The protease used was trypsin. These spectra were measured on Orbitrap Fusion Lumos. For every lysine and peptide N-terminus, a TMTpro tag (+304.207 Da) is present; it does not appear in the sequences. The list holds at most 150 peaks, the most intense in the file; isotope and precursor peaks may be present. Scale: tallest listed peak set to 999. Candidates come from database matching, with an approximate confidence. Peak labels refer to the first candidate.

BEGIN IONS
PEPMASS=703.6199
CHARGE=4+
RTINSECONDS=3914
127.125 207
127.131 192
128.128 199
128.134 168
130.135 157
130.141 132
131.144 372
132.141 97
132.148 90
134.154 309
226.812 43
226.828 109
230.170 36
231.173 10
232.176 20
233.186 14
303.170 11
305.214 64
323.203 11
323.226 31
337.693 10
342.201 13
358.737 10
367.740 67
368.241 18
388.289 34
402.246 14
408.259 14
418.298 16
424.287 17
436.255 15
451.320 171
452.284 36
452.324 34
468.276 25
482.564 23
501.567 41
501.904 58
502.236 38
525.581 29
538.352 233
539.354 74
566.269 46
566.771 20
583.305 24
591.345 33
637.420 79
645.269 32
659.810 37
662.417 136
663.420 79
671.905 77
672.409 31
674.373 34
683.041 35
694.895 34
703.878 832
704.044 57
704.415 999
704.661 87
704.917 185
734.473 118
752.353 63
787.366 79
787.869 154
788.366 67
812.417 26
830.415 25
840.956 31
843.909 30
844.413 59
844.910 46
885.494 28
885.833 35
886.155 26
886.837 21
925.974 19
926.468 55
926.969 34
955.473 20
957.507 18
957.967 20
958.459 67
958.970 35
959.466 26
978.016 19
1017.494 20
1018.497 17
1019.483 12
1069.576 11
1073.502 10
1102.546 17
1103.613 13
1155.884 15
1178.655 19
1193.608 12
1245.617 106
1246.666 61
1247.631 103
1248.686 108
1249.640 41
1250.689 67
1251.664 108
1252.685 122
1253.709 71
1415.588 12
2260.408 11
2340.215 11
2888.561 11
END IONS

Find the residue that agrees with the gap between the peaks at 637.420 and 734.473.
The peaks are 97.053 apart, matching proline (P) with residue mass 97.053.

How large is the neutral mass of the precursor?
A neutral mass of 2810.450 Da follows from (m/z − 1.00728) × 4.

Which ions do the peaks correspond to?
ion	m/z
y1	451.320
y2	538.352
y3	637.420
y4	734.473
y4^2	367.740
b5	1017.494
b6^2	566.269
b8^3	482.564
b9^3	501.567
b10^2	787.366
b11^2	843.909
b13^2	957.967
y4-18^2	358.737
y14-18^2	957.507
int(LLD)	342.201
tag ion	305.214
reporter ion	127.125
reporter ion	127.131
reporter ion	128.128
reporter ion	128.134
reporter ion	130.135
reporter ion	130.141
reporter ion	131.144
reporter ion	132.141
reporter ion	132.148
reporter ion	134.154
y4^2 13C	368.241
y1 13C	452.324
b9^3 13C	501.904
b9^3 13C2	502.236
y2 13C	539.354
b6^2 13C	566.771
b11^2 13C	844.413
b11^2 13C2	844.910
b5 13C	1018.497

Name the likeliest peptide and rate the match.
1. M(+15.99)YQHHNWQGALLDYPVSK [confident]

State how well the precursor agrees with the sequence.
That is an error of +1.6 ppm, since the calculated m/z is 703.6188.

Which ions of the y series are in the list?
y1, y2, y3 and y4.

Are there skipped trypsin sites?
No.